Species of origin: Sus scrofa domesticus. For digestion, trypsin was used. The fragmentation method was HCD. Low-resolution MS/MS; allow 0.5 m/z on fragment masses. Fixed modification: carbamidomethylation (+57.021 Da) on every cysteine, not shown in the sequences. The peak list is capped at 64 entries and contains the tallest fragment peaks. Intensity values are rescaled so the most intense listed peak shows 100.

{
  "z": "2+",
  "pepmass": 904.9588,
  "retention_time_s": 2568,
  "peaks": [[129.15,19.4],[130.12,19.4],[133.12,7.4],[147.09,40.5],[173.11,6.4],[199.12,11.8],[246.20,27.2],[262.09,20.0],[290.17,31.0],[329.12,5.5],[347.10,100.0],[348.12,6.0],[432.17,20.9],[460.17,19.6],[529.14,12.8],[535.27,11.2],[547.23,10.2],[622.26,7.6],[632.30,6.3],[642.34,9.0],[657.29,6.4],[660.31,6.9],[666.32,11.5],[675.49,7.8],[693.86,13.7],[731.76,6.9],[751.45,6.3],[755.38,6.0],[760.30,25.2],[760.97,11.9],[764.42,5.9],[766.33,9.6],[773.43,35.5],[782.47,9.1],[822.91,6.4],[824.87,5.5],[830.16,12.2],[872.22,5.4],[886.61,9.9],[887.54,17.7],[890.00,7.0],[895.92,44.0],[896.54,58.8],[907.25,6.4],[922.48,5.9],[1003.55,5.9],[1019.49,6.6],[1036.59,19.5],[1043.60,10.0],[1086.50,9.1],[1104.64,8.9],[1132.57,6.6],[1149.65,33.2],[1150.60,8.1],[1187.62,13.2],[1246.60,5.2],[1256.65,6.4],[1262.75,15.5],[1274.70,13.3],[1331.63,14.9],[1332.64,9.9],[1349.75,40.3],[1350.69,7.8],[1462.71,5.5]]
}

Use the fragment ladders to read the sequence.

Converting the precursor at m/z 904.9588 (2+) to neutral mass gives 1807.903 Da.

With water plus a proton (19.018) as the starting point, the y ladder from the C-terminus reads:
y1 147.09: +128.07 = K/Q
y2 246.20: +99.11 = V
y? 535.27: +289.07 = a gap that fits C(+57.02) + E (order open)
y? 622.26: +86.99 = S
y? 766.33: +144.07 = a gap that fits G + S (order open)
y? 922.48: +156.15 = R
y? 1036.59: +114.11 = N
y? 1149.65: +113.06 = L/I
y? 1262.75: +113.10 = L/I
y? 1349.75: +87.00 = S
Last y ion to MH+: 459.16 = a gap (residues unknown)

b series, N-terminal end first, starting from the mass of a proton (1.007):
b2 290.17: +289.16 = a gap that fits C(+57.02) + E (order open)
b3 347.10: +56.93 = G
b4 460.17: +113.07 = L/I
b5 547.23: +87.06 = S
b6 660.31: +113.08 = L/I
b7 773.43: +113.12 = L/I
b8 887.54: +114.11 = N
b9 1043.60: +156.06 = R
b11 1187.62: +144.02 = a gap that fits G + S (order open)
b12 1274.70: +87.08 = S
b13 1331.63: +56.93 = G
b14 1462.71: +131.08 = M
How far from the last b ion to MH+ minus water? 328.19 = a gap (residues unknown)

Given the precursor mass, the b ion at 1462.71 and the y ion at 246.20 break bonds that are 101.01 apart: T

Partial sequence: (289.16 Da)GLSLLNR(144.02 Da)SGMTV(K/Q). I and L are not distinguished.

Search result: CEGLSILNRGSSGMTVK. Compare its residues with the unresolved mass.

- C[Carbamidomethyl]E: calculated 289.073, observed 289.16
- GS: calculated 144.053, observed 144.02
Calculated mass 1807.892 Da; observed 1807.903 Da.

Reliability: 99%
Assignments: 147.09 y1; 246.20 y2; 535.27 y5; 622.26 y6; 766.33 y8; 922.48 y9; 1036.59 y10; 1149.65 y11; 1262.75 y12; 1349.75 y13; 675.49 y13++; 290.17 b2; 347.10 b3; 460.17 b4; 547.23 b5; 660.31 b6; 773.43 b7; 887.54 b8; 1043.60 b9; 1187.62 b11; 1274.70 b12; 1331.63 b13; 1462.71 b14; 782.47 b15++; 129.15 y1-H2O; 130.12 y1-NH3; 1019.49 y10-NH3; 1132.57 y11-NH3; 751.45 y15-H2O++; 329.12 b3-H2O; 529.14 b5-H2O; 642.34 b6-H2O; 755.38 b7-H2O; 1256.65 b12-H2O; 133.12 a1; 262.09 a2; 432.17 a4; 632.30 a6; 1246.60 a12; 666.32 b13++ or y13-H2O++; 895.92 p-H2O++; 1150.60 y11 M+1; 1332.64 b13 M+1; 1350.69 y13 M+1